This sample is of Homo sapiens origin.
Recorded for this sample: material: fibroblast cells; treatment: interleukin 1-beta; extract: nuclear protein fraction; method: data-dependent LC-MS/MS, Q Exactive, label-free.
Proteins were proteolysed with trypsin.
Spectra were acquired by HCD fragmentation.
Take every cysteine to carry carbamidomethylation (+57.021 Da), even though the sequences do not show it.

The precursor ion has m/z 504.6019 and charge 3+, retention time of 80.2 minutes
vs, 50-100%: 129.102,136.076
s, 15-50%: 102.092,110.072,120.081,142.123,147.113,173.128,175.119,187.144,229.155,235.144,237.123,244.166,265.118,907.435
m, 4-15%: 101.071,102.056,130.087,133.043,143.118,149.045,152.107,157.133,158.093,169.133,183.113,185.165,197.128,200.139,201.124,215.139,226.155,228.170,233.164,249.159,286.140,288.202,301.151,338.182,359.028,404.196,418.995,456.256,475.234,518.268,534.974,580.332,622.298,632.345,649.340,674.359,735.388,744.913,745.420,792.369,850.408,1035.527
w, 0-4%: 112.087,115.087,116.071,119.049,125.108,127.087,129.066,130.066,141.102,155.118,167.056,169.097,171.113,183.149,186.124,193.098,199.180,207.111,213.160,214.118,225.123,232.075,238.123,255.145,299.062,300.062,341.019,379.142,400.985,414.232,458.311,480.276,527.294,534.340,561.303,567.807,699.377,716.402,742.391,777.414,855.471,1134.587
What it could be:
  ITYVKGDLFACPK - 0.99
Modified residues: only the fixed ones
Elemental formula: C70H110N16O19S
Monoisotopic mass: 1510.7854 Da
Precursor error: -1.0 ppm
Explained intensity: 50%
Bond coverage: 11 of 12
Organism: Homo sapiens
Neutral mass: 1510.784 Da
Fragment ions: y1-H2O (129.10), imm(Y) (136.08), imm(F) (120.08), y2 (244.17), y8 (907.44), a2 (187.14), y1 (147.11), y9 (1035.53), y3 (404.20), y4 (475.23), y2-H2O (226.16), y5 (622.30), y1-NH3 (130.09), y6 (735.39), imm(C(cam)) (133.04), b2-H2O (197.13), y9²⁺ (518.27), b2 (215.14), int KGD (301.15), int GDL (286.14), y11²⁺ (649.34), y7 (850.41), b7 (777.41), y10²⁺ (567.81), int KGDL (414.23), y4²⁺ (238.12), int FAC (379.14), y10 (1134.59)